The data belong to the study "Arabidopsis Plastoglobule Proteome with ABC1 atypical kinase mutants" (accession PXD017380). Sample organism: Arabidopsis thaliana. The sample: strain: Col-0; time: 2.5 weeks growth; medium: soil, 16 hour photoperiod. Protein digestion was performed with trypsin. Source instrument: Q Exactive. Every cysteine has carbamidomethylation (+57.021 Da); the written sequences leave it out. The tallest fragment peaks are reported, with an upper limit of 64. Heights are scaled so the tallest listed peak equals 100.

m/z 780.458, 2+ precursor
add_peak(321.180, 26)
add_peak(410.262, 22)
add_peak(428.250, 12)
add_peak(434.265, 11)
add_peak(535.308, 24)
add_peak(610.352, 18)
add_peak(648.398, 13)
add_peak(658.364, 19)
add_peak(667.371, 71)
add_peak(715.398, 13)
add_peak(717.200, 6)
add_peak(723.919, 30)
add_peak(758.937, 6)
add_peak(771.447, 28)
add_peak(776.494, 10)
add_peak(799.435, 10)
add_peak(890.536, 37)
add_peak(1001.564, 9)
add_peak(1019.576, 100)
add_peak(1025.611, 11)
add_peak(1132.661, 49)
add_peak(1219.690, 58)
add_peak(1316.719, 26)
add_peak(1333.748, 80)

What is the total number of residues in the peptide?
It contains 14 residues.

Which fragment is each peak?
m/z 321.180: y3
m/z 428.250: b4
m/z 434.265: y4
m/z 535.308: y5
m/z 610.352: y11 2+
m/z 648.398: y6
m/z 658.364: y12-H2O 2+
m/z 667.371: y12 2+
m/z 715.398: y13-NH3 2+
m/z 723.919: y13 2+
m/z 771.447: precursor-H2O 2+
m/z 776.494: y7
m/z 890.536: y8
m/z 1001.564: y9-H2O
m/z 1019.576: y9
m/z 1025.611: b9
m/z 1132.661: y10
m/z 1219.690: y11
m/z 1316.719: y12-NH3
m/z 1333.748: y12

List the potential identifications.
LLNSIENKITLSSK
Conf.: 99%